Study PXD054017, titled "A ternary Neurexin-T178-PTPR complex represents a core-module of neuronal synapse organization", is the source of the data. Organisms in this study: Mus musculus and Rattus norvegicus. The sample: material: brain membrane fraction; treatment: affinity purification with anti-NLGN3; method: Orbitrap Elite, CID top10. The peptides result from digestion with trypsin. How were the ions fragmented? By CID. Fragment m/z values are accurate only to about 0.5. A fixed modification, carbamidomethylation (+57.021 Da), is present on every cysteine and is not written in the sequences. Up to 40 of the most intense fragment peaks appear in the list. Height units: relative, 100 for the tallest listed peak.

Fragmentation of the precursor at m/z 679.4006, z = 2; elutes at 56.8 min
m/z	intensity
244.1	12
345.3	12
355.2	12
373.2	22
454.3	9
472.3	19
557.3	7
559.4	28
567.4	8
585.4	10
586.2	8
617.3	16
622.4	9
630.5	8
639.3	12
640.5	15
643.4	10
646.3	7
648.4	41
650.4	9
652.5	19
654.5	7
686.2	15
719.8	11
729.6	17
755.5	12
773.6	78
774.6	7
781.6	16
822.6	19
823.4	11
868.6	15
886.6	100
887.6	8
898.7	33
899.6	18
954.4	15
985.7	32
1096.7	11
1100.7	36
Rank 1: [Formyl]-TKDVLTITLTPK [0.40]; or TK[Formyl]DVLTITLTPK [0.35]; or T[Formyl]KDVLTITLTPK [0.15]
These differ only in where the modification sits.
Observed mass: 1356.787 Da
Peak assignments (top candidate):
- 886.6: y8
- 773.6: y7
- 1100.7: y10
- 985.7: y9
- 559.4: y5
- 373.2: b3
- 472.3: b4
- 868.6: y8-H2O
- 355.2: b3-H2O
- 755.5: y7-H2O
- 244.1: y2
- 345.3: y3 or a3
- 1096.7: b10-H2O
- 585.4: b5
- 454.3: b4-H2O
- 887.6: y8 13C
- 567.4: b5-H2O
- 654.5: y6-H2O
- 557.3: a5
- 774.6: y7 13C